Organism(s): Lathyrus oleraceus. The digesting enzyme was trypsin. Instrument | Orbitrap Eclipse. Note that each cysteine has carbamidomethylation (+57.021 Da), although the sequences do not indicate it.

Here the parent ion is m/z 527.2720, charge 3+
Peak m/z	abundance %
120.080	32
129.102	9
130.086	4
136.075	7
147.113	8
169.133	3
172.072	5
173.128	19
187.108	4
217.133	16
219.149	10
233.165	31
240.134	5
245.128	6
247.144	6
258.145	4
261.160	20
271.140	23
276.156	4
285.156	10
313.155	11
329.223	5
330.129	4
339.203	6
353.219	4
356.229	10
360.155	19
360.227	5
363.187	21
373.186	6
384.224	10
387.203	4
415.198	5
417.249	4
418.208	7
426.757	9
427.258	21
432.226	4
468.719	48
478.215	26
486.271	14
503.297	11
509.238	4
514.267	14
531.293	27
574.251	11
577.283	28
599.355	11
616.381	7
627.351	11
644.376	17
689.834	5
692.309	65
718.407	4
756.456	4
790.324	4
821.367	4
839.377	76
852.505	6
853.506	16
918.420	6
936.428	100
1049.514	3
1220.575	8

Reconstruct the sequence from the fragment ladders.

The precursor has m/z 527.2720 and charge 3+, which gives a neutral mass of 1578.794 Da.

Take water plus a proton (19.018) as the start and read the y series from the C-terminus:
y1 147.113: +128.095 = K
y2 276.156: +129.043 = E
y3 363.187: +87.031 = S
y4 478.215: +115.028 = D
y5 577.283: +99.068 = V
y6 692.309: +115.026 = D
y7 839.377: +147.068 = F
y8 936.428: +97.051 = P
y9 1049.514: +113.086 = L/I
y11 1220.575: +171.061 = a gap that fits G + N (order open)
Between the last y ion and the whole peptide (MH+): 359.23 = an open gap

b series from the N-terminal end, starting value H+ (1.007):
b2 261.160: +260.153 = a gap that fits F + L/I (order open)
b3 360.227: +99.067 = V
b4 417.249: +57.022 = G
b5 531.293: +114.044 = N
b6 644.376: +113.083 = L/I

What the steps support is {260.153}VGNLPFDVDSEK; they leave the rest open. I and L are not distinguished.

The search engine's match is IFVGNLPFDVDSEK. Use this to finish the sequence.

260.153 Da is IF, whose residues add up to 260.152.
Calculated mass 1578.793 Da; observed 1578.794 Da.

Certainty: 0.99
Annotated peaks:
m/z 147.11: y1 +K
m/z 276.16: y2 +E
m/z 363.19: y3 +S
m/z 478.22: y4 +D
m/z 577.28: y5 +V
m/z 692.31: y6 +D
m/z 839.38: y7 +F
m/z 936.43: y8 +P
m/z 468.72: y8(2+)
m/z 1049.51: y9 +L
m/z 1220.58: y11 +GN
m/z 261.16: b2 +IF
m/z 360.23: b3 +V
m/z 417.25: b4 +G
m/z 531.29: b5 +N
m/z 644.38: b6 +L
m/z 129.10: y1-18
m/z 130.09: y1-17
m/z 258.15: y2-18
m/z 821.37: y7-18
m/z 918.42: y8-18
m/z 514.27: b5-17
m/z 627.35: b6-17
m/z 233.17: a2
m/z 503.30: a5
m/z 616.38: a6
m/z 172.07: int. GN
m/z 217.13: int. PF-28
m/z 219.15: int. FV-28
m/z 245.13: int. PF
m/z 247.14: int. FV
m/z 271.14: int. VGN
m/z 285.16: int. GNL
m/z 330.13: int. DVD
m/z 360.16: int. PFD
m/z 384.22: int. VGNL
m/z 418.21: int. FVGN
m/z 574.25: int. PFDVD
m/z 120.08: imm. F